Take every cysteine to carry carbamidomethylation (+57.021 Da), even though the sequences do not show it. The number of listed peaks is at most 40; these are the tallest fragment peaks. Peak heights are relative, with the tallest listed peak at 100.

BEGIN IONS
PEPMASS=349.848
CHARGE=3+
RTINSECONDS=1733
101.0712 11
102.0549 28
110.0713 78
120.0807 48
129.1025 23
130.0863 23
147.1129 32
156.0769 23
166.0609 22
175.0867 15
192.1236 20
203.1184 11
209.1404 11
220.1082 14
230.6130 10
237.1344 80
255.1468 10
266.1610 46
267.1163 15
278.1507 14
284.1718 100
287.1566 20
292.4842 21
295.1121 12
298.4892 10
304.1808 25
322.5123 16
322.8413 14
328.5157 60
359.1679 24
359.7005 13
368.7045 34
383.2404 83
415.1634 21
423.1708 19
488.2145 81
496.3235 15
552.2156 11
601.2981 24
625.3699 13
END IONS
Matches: {"M[Oxidation]FQEIVHK": "99%"}
Modifications: oxidation on M1
Molecular formula: C47H74N12O13S
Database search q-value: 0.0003
Organism: Homo sapiens
Order not shown by the fragments: M1-F2
Explained peaks: [(101.0712, "immonium Q"), (102.0549, "immonium E"), (110.0713, "immonium H"), (120.0807, "immonium F"), (129.1025, "y1-H2O"), (130.0863, "y1-NH3"), (147.1129, "y1"), (192.1236, "y3++"), (209.1404, "int(VH-CO)"), (237.1344, "int(VH)"), (266.1610, "y2-H2O"), (267.1163, "a2"), (284.1718, "y2"), (295.1121, "b2"), (304.1808, "y5-H2O++"), (328.5157, "prec-CH4SO+++"), (368.7045, "y6-NH3++"), (383.2404, "y3"), (423.1708, "b3"), (488.2145, "b4-CH4SO"), (496.3235, "y4"), (552.2156, "b4"), (601.2981, "b5-CH4SO"), (625.3699, "y5")]

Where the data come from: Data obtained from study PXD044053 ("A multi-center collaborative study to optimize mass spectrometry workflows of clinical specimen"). This sample is of Homo sapiens origin. The proteins underwent trypsin digestion. Ion dissociation was performed by HCD.